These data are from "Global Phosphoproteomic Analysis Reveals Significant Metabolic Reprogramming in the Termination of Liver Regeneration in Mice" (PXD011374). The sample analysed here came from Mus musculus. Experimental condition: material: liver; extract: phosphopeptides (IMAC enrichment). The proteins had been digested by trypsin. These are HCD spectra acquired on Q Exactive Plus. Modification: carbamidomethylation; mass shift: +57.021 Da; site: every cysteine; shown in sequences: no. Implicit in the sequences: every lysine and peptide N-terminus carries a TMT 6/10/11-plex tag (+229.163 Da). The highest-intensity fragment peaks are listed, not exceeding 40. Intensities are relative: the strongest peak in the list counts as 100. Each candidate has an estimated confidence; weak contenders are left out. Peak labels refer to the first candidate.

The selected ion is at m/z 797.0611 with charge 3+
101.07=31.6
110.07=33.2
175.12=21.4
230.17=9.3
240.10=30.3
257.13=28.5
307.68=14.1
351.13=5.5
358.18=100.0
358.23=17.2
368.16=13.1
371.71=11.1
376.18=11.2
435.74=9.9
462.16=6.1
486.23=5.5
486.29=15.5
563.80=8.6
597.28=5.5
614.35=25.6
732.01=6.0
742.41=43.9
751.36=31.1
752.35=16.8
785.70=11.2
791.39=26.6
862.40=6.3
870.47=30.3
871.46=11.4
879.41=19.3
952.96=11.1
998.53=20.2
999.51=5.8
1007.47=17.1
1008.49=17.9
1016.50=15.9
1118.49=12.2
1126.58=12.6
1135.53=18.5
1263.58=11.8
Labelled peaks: 101.07 = imm(Q) | 110.07 = imm(H) | 175.12 = y1 | 230.17 = tag ion | 257.13 = internal-QQ | 358.18 = y3 | 358.23 = b1 | 376.18 = y6^2 | 486.23 = y4 | 486.29 = b2 | 597.28 = y5-NH3 | 614.35 = b3 | 742.41 = b4 | 751.36 = y6 | 791.39 = prec-NH3^3 | 862.40 = y7-NH3 | 870.47 = b5 | 879.41 = y7 | 998.53 = b6 | 1007.47 = y8 | 1008.49 = y8 isotope | 1016.50 = b14^2 | 1118.49 = y9-NH3 | 1126.58 = b7 | 1135.53 = y9 | 1263.58 = y10
Assignment: QQQQQQQQQQQHQQS(-18.01)NR (prob. 85%)
Calculated monoisotopic mass: 2388.1594 Da
Share of listed intensity explained: 78%
Protein's organism: Mus musculus
Order not fixed by the main ion series: H12-Q13, S15-N16